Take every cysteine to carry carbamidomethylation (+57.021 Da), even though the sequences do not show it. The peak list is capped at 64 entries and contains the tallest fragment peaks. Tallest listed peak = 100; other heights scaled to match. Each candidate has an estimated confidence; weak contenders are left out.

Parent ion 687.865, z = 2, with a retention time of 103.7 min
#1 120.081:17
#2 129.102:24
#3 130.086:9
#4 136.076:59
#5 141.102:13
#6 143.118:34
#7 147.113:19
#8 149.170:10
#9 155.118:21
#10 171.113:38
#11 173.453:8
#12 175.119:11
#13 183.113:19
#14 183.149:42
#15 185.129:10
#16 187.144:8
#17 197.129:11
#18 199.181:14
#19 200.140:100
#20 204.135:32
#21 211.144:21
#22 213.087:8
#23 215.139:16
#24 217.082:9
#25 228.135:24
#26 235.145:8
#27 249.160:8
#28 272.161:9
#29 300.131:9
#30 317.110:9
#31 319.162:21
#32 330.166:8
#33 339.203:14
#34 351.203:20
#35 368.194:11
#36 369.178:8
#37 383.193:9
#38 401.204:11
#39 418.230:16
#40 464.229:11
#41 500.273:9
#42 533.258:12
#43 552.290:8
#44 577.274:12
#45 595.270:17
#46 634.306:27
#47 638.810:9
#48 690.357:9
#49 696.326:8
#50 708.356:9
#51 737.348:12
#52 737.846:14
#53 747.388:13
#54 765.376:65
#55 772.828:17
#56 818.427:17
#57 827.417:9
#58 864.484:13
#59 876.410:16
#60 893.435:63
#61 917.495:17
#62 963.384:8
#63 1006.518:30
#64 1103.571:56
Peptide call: GLTPLQGLMMGTR, almost certain
Modified residues: none | Calculated monoisotopic mass: 1373.7159 Da | Share of listed intensity explained: 34% | Bonds covered: 9 of 12 | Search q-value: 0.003 | Cleavage: one end was not made by the enzyme
Matched peaks: 175.119: y1, 464.229: y4, 595.270: y5, 708.356: y6, 765.376: y7, 383.193: y7^2, 893.435: y8, 1006.518: y9, 1103.571: y10, 552.290: y10^2, 171.113: b2, 272.161: b3, 876.410: y8-NH3, 351.203: b4-H2O, 143.118: a2, 339.203: internal PLQ

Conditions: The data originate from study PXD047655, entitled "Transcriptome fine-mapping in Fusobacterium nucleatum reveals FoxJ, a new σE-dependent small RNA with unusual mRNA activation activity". Sample species: Fusobacterium nucleatum subsp. nucleatum ATCC 23726. Recorded for this sample: strain: ATCC 23726; material: cells; genome: NZ_CP028109.1. The sample was digested using trypsin. Measured on Orbitrap Fusion (HCD).